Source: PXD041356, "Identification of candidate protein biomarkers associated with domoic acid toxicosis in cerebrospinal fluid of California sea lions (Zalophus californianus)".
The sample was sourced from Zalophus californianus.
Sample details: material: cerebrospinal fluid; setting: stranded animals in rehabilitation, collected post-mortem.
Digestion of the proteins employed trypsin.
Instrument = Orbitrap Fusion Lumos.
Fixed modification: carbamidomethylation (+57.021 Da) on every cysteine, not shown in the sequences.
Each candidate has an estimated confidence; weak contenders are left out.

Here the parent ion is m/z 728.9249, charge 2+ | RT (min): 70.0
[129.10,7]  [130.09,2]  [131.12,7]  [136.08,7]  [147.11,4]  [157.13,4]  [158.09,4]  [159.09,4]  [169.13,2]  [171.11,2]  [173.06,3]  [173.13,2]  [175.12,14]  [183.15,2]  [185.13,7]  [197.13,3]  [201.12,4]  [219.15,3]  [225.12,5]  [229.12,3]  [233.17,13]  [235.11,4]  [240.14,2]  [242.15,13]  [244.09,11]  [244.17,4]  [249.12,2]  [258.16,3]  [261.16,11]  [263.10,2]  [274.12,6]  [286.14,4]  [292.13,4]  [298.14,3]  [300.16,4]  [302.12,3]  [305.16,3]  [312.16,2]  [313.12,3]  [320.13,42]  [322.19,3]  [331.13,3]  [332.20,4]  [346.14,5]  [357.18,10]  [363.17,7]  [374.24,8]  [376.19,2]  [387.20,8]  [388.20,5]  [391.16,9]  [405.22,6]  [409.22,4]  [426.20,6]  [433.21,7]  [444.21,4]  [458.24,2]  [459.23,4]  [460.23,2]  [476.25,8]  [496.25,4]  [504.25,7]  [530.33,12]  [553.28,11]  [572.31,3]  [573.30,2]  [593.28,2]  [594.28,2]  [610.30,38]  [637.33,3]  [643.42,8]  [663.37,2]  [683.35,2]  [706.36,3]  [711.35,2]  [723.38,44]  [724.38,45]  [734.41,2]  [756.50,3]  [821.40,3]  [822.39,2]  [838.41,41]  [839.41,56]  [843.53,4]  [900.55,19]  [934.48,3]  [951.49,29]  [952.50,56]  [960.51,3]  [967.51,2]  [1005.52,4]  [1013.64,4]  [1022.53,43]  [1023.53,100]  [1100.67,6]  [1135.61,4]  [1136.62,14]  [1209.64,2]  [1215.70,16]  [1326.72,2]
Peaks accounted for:
147.11,y1
261.16,y2
374.24,y3
530.33,y5
643.42,y6
756.50,y7
843.53,y8
900.55,y9
1013.64,y10
1100.67,y11
1215.70,y12
242.15,b2
357.18,b3
444.21,b4
129.10,y1-H2O
130.09,y1-NH3
1326.72,y13-NH3
663.37,y13-H2O²⁺
225.12,b2-NH3
426.20,b4-H2O
683.35,b7-H2O
967.51,b10-NH3
Candidate peptides:
- IQDSIGSIIGVLNK (confidence 99%)
Modified residues: none; Molecular formula: C64H113N17O21; Intensity explained: 16%; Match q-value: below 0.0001; Protein match: Peroxisomal multifunctional enzyme type 2 (HSD17B4, A0A6J2DVY6); Observed mass: 1455.835 Da; Order taken from the database: I1-Q2, G10-V11
Likely interfering peptide: GDFIALDLGGSSFR [z=2] - b2 173.06, y1 175.12, b3 320.13, y2 322.19, y3 409.22, b4 433.21, y4 496.25, b5 504.25, y5 553.28, y6 610.30, y7 723.38, y8 838.41, y9 951.49, y10 1022.53, y11 1135.61